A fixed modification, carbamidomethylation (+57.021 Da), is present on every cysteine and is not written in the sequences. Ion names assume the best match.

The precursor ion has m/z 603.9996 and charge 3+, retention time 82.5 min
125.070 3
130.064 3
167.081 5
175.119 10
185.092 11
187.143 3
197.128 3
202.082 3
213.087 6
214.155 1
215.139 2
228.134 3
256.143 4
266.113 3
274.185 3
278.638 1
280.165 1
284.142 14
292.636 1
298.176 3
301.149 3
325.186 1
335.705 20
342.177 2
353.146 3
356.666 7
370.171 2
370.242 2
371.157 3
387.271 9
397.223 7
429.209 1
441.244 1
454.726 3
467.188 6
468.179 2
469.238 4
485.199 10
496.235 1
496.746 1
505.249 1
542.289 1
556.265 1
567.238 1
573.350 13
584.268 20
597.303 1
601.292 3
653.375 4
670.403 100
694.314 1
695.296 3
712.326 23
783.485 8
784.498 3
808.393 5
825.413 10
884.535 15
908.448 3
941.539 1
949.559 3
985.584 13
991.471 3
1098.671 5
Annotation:
175.119 → y1
274.185 → y2
387.271 → y3
573.350 → y4
670.403 → y5
335.705 → y5 2+
783.485 → y6
884.535 → y7
985.584 → y8
1098.671 → y9
213.087 → b2
371.157 → b4
485.199 → b5
584.268 → b6
712.326 → b7
825.413 → b8
370.242 → y3-NH3
653.375 → y5-NH3
266.113 → b3-H2O
353.146 → b4-H2O
467.188 → b5-H2O
567.238 → b6-NH3
694.314 → b7-H2O
695.296 → b7-NH3
908.448 → b9-H2O
185.092 → a2
187.143 → internal-IT-CO
197.128 → internal-IT-H2O
202.082 → internal-SN
215.139 → internal-IT
228.134 → internal-VQ
256.143 → internal-PW-CO
284.142 → internal-PW
301.149 → internal-SNV
342.177 → internal-NVQ
370.171 → internal-PASN
397.223 → internal-IPW
429.209 → internal-SNVQ
469.238 → internal-PASNV
597.303 → internal-PASNVQ
Putative peptide: DPASNVQITTIPWIVR - confident
Error: -0.8 ppm; Cleavages seen: 13 of 15; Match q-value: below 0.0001; Protein's organism: Dreissena polymorpha; Precursor neutral mass: 1808.977 Da; Order not shown by the fragments: D1-P2, A3-S4

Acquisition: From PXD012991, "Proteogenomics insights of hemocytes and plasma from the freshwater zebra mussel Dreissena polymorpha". The sample was taken from Dreissena polymorpha. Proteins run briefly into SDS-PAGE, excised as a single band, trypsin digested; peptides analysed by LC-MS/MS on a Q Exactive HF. The proteins underwent trypsin digestion.